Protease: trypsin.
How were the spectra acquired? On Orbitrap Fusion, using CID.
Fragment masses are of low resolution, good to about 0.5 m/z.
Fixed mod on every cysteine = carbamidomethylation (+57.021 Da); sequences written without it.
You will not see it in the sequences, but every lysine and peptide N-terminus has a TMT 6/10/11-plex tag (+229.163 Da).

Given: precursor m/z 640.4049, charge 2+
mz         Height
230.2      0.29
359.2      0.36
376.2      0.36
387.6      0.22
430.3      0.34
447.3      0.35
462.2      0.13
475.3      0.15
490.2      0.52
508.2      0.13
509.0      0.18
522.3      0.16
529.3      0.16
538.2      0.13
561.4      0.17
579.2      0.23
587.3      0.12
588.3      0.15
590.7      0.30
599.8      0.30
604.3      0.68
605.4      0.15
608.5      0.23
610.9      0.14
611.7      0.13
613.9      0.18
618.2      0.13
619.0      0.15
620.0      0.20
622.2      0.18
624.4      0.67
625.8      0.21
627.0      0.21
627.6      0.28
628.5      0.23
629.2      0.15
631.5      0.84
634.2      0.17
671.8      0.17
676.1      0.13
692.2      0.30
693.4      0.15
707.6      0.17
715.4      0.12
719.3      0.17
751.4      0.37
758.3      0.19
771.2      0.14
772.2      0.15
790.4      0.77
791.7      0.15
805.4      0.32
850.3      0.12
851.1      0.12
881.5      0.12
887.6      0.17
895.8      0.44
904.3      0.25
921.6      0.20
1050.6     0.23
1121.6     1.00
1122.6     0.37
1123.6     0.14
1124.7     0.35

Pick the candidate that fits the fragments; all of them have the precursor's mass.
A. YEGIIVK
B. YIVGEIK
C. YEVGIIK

A

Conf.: 0.99
Identified fragments: 376.2 (y1); 475.3 (y2); 522.3 (b2); 579.2 (b3); 588.3 (y3); 631.5 (parent-H2O(2+)); 692.2 (b4); 693.4 (b4 iso1); 758.3 (y5); 805.4 (b5); 887.6 (y6); 904.3 (b6)